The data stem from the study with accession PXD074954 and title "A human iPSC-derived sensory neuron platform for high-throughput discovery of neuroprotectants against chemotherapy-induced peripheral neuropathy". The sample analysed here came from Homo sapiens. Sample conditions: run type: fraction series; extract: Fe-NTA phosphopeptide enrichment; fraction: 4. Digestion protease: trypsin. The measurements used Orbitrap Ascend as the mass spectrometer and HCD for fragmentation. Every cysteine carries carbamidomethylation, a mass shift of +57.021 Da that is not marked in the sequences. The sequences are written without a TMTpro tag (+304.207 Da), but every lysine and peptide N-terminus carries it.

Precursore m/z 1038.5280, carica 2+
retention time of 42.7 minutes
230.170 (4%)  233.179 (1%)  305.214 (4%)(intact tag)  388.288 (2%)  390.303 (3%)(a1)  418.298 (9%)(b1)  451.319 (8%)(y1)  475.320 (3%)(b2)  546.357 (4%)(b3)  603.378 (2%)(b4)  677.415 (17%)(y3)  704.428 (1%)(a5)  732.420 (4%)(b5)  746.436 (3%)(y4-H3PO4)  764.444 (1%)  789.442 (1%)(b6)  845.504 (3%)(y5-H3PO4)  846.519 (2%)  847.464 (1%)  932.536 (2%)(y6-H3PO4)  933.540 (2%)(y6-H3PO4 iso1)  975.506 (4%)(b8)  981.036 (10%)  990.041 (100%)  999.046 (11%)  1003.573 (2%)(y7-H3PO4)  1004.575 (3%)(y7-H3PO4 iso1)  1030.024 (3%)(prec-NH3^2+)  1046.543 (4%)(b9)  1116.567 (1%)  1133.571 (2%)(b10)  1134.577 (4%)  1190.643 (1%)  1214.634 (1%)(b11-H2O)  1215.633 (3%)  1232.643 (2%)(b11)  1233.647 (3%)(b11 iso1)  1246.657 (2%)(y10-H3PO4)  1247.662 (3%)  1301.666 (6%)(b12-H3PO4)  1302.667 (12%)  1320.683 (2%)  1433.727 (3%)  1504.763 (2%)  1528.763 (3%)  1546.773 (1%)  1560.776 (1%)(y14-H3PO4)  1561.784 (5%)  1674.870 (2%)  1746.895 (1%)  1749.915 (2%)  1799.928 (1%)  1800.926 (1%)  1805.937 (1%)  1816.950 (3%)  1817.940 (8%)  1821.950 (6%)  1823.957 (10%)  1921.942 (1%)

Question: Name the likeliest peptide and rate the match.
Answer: LGAGEGGEASVS(ph)PEK
Match confidence: 0.99